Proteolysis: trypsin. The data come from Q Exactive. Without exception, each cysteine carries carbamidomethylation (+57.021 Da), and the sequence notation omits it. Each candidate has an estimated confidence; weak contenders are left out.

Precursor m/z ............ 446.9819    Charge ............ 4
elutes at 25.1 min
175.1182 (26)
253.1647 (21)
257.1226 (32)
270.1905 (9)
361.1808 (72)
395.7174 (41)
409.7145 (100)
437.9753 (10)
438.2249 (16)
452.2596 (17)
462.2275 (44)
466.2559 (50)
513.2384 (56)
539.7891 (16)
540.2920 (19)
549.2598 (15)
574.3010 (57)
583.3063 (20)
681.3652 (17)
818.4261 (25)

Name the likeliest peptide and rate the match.
1. IRPGQEHIFSASTGQ[+0.9840]R	confident

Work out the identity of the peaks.
y1 at 175.1182 | b2-17 at 253.1647 | b2 at 270.1905 | y3 at 361.1808 | b7(2+) at 409.7145 | y4 at 462.2275 | b8(2+) at 466.2559 | b9(2+) at 539.7891 | b9(2+) iso1 at 540.2920 | y5 at 549.2598 | b10-18(2+) at 574.3010 | b10(2+) at 583.3063 | b6 at 681.3652 | b7 at 818.4261

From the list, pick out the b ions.
b2, b6, b7, b8, b9 and b10.

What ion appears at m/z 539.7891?
m/z 539.7891 is due to b9(2+), that is, the first 9 residues (IRPGQEHIF), charge 2+.